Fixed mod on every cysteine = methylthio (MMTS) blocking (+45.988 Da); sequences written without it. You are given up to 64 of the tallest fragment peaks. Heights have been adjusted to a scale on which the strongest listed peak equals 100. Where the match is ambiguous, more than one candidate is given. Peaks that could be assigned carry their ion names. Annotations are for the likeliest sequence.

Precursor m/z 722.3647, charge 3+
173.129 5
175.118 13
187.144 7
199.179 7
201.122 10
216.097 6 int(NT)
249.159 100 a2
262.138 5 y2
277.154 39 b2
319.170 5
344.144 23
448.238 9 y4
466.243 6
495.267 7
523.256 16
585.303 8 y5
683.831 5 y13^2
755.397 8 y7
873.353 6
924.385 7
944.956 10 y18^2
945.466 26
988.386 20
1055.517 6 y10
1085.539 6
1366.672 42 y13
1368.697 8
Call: YIVNTAHPVDGGWGLHSVDK, 0.90
Formula: C98H145N27O29
Monoisotopic mass: 2164.0702 Da
Bonds covered: 7 of 19

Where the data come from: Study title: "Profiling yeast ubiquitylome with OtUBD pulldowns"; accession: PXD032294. Species of origin: Saccharomyces cerevisiae. Digestion of the proteins employed trypsin. Analysis was carried out on Q Exactive.